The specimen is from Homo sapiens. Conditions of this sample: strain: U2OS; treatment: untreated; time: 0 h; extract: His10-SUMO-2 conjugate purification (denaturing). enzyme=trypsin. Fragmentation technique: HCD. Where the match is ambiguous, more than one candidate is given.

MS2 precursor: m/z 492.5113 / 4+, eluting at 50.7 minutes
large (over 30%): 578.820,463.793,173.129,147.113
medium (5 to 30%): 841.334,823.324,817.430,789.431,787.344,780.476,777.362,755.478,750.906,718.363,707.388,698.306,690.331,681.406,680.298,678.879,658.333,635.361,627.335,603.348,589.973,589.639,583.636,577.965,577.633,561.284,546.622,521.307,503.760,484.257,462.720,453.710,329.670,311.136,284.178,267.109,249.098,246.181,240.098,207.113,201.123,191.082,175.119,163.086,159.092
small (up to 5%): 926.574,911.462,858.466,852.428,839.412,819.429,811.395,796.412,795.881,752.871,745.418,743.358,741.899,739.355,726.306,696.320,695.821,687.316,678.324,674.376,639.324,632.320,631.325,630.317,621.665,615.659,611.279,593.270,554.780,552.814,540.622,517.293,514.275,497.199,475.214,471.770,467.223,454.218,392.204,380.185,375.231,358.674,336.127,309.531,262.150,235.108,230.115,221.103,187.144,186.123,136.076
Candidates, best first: {"SLEHSGSLDDPNRISLVK": 0.99}
Chemical formula: C83H139N25O30 | Precursor mass error: +2.1 ppm | Explained intensity: 55% | Protein match: Zinc finger and BTB domain-containing protein 21 (ZBTB21, Q9ULJ3) | Precursor neutral mass: 1966.016 Da | Residues the ladder does not order: P11-L16
Matched peaks:
147.113: y1
173.129: a2
201.123: b2
246.181: y2
249.098: internal-EH-H2O
267.109: internal-EH
309.531: y8^3
463.793: y8^2
467.223: b4
521.307: y9^2
546.622: y15^3
578.820: y10^2
589.639: y16^3
589.973: y16^3+i
593.270: b6-H2O
611.279: b6
627.335: y17^3
635.361: y11^2
678.879: y12^2
680.298: b7-H2O
681.406: internal-PNRISL
695.821: b13-H2O^2
698.306: b7
707.388: y13^2
741.899: y14-H2O^2
750.906: y14^2
795.881: b15-H2O^2
811.395: b8
819.429: y15^2
852.428: b16-H2O^2
926.574: y8